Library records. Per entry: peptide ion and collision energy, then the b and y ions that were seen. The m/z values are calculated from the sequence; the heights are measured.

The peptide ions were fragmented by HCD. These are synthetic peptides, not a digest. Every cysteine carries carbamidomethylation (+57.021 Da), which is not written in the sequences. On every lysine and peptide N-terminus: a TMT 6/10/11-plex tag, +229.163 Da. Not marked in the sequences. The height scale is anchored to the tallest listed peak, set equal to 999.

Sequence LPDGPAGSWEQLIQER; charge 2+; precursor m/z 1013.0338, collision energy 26
mz:175.119 int:170 [y(1)]
mz:304.162 int:30 [y(2)]
mz:343.254 int:999 [b(1)]
mz:432.220 int:70 [y(3)]
mz:440.307 int:20 [b(2)]
mz:545.304 int:20 [y(4)]
mz:555.334 int:779 [b(3)]
mz:612.355 int:70 [b(4)]
mz:658.388 int:40 [y(5)]
mz:707.360 int:20 [y(12)^2]
mz:735.870 int:20 [y(13)^2]
mz:780.445 int:30 [b(6)]
mz:786.447 int:110 [y(6)]
mz:837.467 int:40 [b(7)]
mz:841.910 int:220 [y(15)^2]
mz:915.489 int:70 [y(7)]
mz:924.499 int:50 [b(8)]
mz:1101.569 int:70 [y(8)]
mz:1110.578 int:30 [b(9)]
mz:1188.601 int:50 [y(9)]
mz:1239.621 int:50 [b(10)]
mz:1245.622 int:90 [y(10)]
mz:1367.679 int:30 [b(11)]
mz:1413.712 int:80 [y(12)]
mz:1470.734 int:729 [y(13)]
mz:1480.763 int:60 [b(12)]
mz:1585.760 int:30 [y(14)]
mz:1593.847 int:30 [b(13)]
mz:1682.813 int:500 [y(15)]
mz:1850.949 int:40 [b(15)]

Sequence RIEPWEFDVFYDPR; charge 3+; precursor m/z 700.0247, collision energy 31
mz:175.119 int:60 [y(1)]
mz:272.172 int:999 [y(2)]
mz:314.703 int:20 [b(3)^2]
mz:456.269 int:10 [b(5)^2]
mz:520.790 int:60 [b(6)^2]
mz:594.324 int:30 [b(7)^2]
mz:628.398 int:40 [b(3)]
mz:651.838 int:350 [b(8)^2]
mz:697.330 int:20 [y(5)]
mz:701.372 int:150 [b(9)^2]
mz:774.906 int:100 [b(10)^2]
mz:796.399 int:10 [y(6)]
mz:856.438 int:30 [b(11)^2]
mz:913.951 int:859 [b(12)^2]
mz:1040.573 int:30 [b(6)]
mz:1058.494 int:10 [y(8)]
mz:1187.641 int:10 [b(7)]
mz:1302.668 int:50 [b(8)]
mz:1401.736 int:30 [b(9)]

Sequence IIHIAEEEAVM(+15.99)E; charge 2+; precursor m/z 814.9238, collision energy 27
mz:295.096 int:280 [y(2)]
mz:343.254 int:20 [b(1)]
mz:394.164 int:90 [y(3)]
mz:453.784 int:40 [b(6)^2]
mz:456.338 int:30 [b(2)]
mz:465.201 int:30 [y(4)]
mz:518.305 int:100 [b(7)^2]
mz:582.827 int:420 [b(8)^2]
mz:593.397 int:70 [b(3)]
mz:594.244 int:10 [y(5)]
mz:618.345 int:999 [b(9)^2]
mz:667.880 int:290 [b(10)^2]
mz:706.481 int:110 [b(4)]
mz:741.397 int:210 [b(11)^2]
mz:777.518 int:70 [b(5)]
mz:906.561 int:80 [b(6)]
mz:1035.604 int:90 [b(7)]
mz:1164.646 int:160 [b(8)]
mz:1235.683 int:270 [b(9)]
mz:1334.752 int:250 [b(10)]

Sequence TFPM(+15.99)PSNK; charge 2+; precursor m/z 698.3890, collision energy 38
mz:331.218 int:999 [b(1)]
mz:337.705 int:120 [y(4)^2]
mz:376.276 int:270 [y(1)]
mz:411.223 int:10 [y(5)^2]
mz:459.749 int:30 [y(6)^2]
mz:478.286 int:889 [b(2)]
mz:490.319 int:180 [y(2)]
mz:533.284 int:10 [y(7)^2]
mz:575.339 int:60 [b(3)]
mz:577.351 int:70 [y(3)]
mz:674.403 int:919 [y(4)]
mz:722.374 int:50 [b(4)]
mz:821.439 int:20 [y(5)]
mz:918.492 int:100 [y(6)]
mz:1020.502 int:10 [b(7)]
mz:1065.560 int:20 [y(7)]

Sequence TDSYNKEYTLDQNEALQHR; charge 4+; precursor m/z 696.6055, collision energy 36
mz:156.593 int:20 [y(2)^2]
mz:175.119 int:649 [y(1)]
mz:220.622 int:10 [y(3)^2]
mz:277.164 int:40 [y(4)^2]
mz:312.178 int:320 [y(2)]
mz:312.682 int:60 [y(5)^2]
mz:331.218 int:60 [b(1)]
mz:377.204 int:40 [y(6)^2]
mz:440.236 int:440 [y(3)]
mz:446.245 int:270 [b(2)]
mz:533.277 int:380 [b(3)]
mz:553.320 int:559 [y(4)]
mz:584.324 int:649 [b(6)^2]
mz:624.358 int:809 [y(5)]
mz:648.845 int:999 [b(7)^2]
mz:696.340 int:230 [b(4)]
mz:730.377 int:529 [b(8)^2]
mz:753.400 int:679 [y(6)]
mz:780.901 int:500 [b(9)^2]
mz:810.383 int:100 [b(5)]
mz:837.443 int:210 [b(10)^2]
mz:867.443 int:410 [y(7)]
mz:894.956 int:559 [b(11)^2]
mz:958.986 int:110 [b(12)^2]
mz:995.502 int:140 [y(8)]
mz:1110.529 int:140 [y(9)]
mz:1223.613 int:40 [y(10)]

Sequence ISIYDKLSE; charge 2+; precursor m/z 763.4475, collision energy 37
mz:148.060 int:10 [y(1)]
mz:235.092 int:30 [y(2)]
mz:343.254 int:999 [b(1)]
mz:430.286 int:879 [b(2)]
mz:543.370 int:470 [b(3)]
mz:589.863 int:529 [b(6)^2]
mz:646.405 int:300 [b(7)^2]
mz:689.921 int:180 [b(8)^2]
mz:705.434 int:969 [y(4)]
mz:706.434 int:410 [b(4)]
mz:820.461 int:260 [y(5)]
mz:821.461 int:919 [b(5)]
mz:983.525 int:320 [y(6)]
mz:1096.609 int:120 [y(7)]
mz:1183.641 int:450 [y(8)]

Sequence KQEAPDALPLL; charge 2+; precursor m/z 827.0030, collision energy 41
mz:245.186 int:100 [y(2)]
mz:342.239 int:80 [y(3)]
mz:506.813 int:30 [b(5)^2]
mz:564.327 int:999 [b(6)^2]
mz:587.428 int:120 [b(1)]
mz:599.845 int:140 [b(7)^2]
mz:656.387 int:20 [b(8)^2]
mz:715.487 int:60 [b(2)]
mz:761.456 int:10 [b(10)^2]
mz:844.529 int:140 [b(3)]
mz:915.566 int:80 [b(4)]
mz:1127.646 int:170 [b(6)]
mz:1198.683 int:40 [b(7)]

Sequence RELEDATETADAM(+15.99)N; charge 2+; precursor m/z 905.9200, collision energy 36
mz:133.061 int:40 [y(1)]
mz:280.096 int:160 [y(2)]
mz:351.133 int:40 [y(3)]
mz:386.271 int:40 [b(1)]
mz:466.160 int:10 [y(4)]
mz:515.314 int:20 [b(2)]
mz:522.780 int:60 [b(7)^2]
mz:537.197 int:10 [y(5)]
mz:587.301 int:200 [b(8)^2]
mz:628.398 int:20 [b(3)]
mz:637.825 int:160 [b(9)^2]
mz:673.344 int:100 [b(10)^2]
mz:730.857 int:999 [b(11)^2]
mz:757.441 int:40 [b(4)]
mz:766.375 int:230 [b(12)^2]
mz:839.893 int:30 [b(13)^2]
mz:872.468 int:220 [b(5)]
mz:943.505 int:20 [b(6)]
mz:1044.552 int:20 [b(7)]
mz:1173.595 int:50 [b(8)]
mz:1274.643 int:20 [b(9)]
mz:1345.680 int:20 [b(10)]
mz:1460.707 int:70 [b(11)]

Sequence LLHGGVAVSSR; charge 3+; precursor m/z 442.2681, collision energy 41
mz:175.119 int:350 [y(1)]
mz:262.151 int:50 [y(2)]
mz:297.202 int:460 [b(3)^2]
mz:325.713 int:290 [b(4)^2]
mz:343.254 int:799 [b(1)]
mz:349.183 int:150 [y(3)]
mz:354.224 int:290 [b(5)^2]
mz:403.758 int:30 [b(6)^2]
mz:435.233 int:20 [y(9)^2]
mz:439.276 int:20 [b(7)^2]
mz:448.251 int:140 [y(4)]
mz:456.338 int:999 [b(2)]
mz:519.289 int:290 [y(5)]
mz:593.397 int:40 [b(3)]
mz:618.357 int:40 [y(6)]
mz:650.419 int:20 [b(4)]
mz:675.378 int:90 [y(7)]
mz:707.440 int:40 [b(5)]
mz:732.400 int:220 [y(8)]
mz:869.459 int:10 [y(9)]

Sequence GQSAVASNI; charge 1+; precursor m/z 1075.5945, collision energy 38
mz:287.192 int:170 [b(1)]
mz:415.250 int:280 [b(2)]
mz:502.282 int:519 [b(3)]
mz:573.319 int:999 [b(4)]
mz:672.388 int:549 [b(5)]
mz:743.425 int:270 [b(6)]
mz:830.457 int:100 [b(7)]
mz:944.500 int:50 [b(8)]

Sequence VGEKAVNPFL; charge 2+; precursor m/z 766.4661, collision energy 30
mz:279.170 int:60 [y(2)]
mz:329.239 int:100 [b(1)]
mz:376.223 int:220 [y(3)]
mz:386.260 int:10 [b(2)]
mz:472.302 int:90 [b(5)^2]
mz:490.266 int:60 [y(4)]
mz:515.303 int:40 [b(3)]
mz:521.837 int:250 [b(6)^2]
mz:578.858 int:999 [b(7)^2]
mz:627.385 int:220 [b(8)^2]
mz:700.919 int:500 [b(9)^2]
mz:872.561 int:20 [b(4)]
mz:943.598 int:50 [b(5)]
mz:1017.629 int:30 [y(7)]
mz:1042.666 int:100 [b(6)]
mz:1156.709 int:170 [b(7)]
mz:1203.693 int:50 [y(9)]

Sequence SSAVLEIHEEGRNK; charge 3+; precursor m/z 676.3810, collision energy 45
mz:317.202 int:180 [b(1)]
mz:352.224 int:120 [y(4)^2]
mz:376.276 int:759 [y(1)]
mz:404.234 int:370 [b(2)]
mz:416.746 int:150 [y(5)^2]
mz:475.271 int:669 [b(3)]
mz:481.267 int:90 [y(6)^2]
mz:490.319 int:310 [y(2)]
mz:549.796 int:120 [y(7)^2]
mz:574.340 int:909 [b(4)]
mz:606.338 int:110 [y(8)^2]
mz:687.424 int:539 [b(5)]
mz:816.466 int:999 [b(6)]
mz:832.484 int:80 [y(5)]
mz:929.551 int:200 [b(7)]
mz:961.526 int:140 [y(6)]
mz:1098.585 int:140 [y(7)]
mz:1211.669 int:170 [y(8)]

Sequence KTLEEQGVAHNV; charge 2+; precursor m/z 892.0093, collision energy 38
mz:232.129 int:50 [y(2)]
mz:369.188 int:390 [y(3)]
mz:440.225 int:120 [y(4)]
mz:587.428 int:180 [b(1)]
mz:594.355 int:230 [b(6)^2]
mz:622.866 int:999 [b(7)^2]
mz:672.400 int:609 [b(8)^2]
mz:688.476 int:90 [b(2)]
mz:707.919 int:519 [b(9)^2]
mz:776.448 int:120 [b(10)^2]
mz:801.560 int:90 [b(3)]
mz:833.470 int:120 [b(11)^2]
mz:930.602 int:170 [b(4)]
mz:1059.645 int:170 [b(5)]
mz:1187.704 int:160 [b(6)]
mz:1244.725 int:350 [b(7)]
mz:1343.793 int:270 [b(8)]
mz:1414.831 int:200 [b(9)]

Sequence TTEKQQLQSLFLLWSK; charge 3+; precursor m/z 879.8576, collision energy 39
mz:331.218 int:118 [b(1)]
mz:376.276 int:513 [y(1)]
mz:432.266 int:39 [b(2)]
mz:459.787 int:66 [b(4)^2]
mz:463.308 int:776 [y(2)]
mz:523.816 int:197 [b(5)^2]
mz:561.308 int:105 [b(3)]
mz:587.845 int:644 [b(6)^2]
mz:644.387 int:434 [b(7)^2]
mz:649.387 int:999 [y(3)]
mz:708.417 int:815 [b(8)^2]
mz:732.445 int:53 [y(10)^2]
mz:751.933 int:999 [b(9)^2]
mz:762.471 int:565 [y(4)]
mz:808.475 int:697 [b(10)^2]
mz:860.503 int:39 [y(12)^2]
mz:875.555 int:329 [y(5)]
mz:882.009 int:683 [b(11)^2]
mz:918.566 int:26 [b(4)]
mz:938.551 int:289 [b(12)^2]
mz:995.093 int:105 [b(13)^2]
mz:1022.624 int:223 [y(6)]
mz:1135.708 int:79 [y(7)]
mz:1154.177 int:26 [y(15)^2]
mz:1174.683 int:53 [b(6)]
mz:1222.740 int:79 [y(8)]
mz:1287.767 int:39 [b(7)]
mz:1350.798 int:39 [y(9)]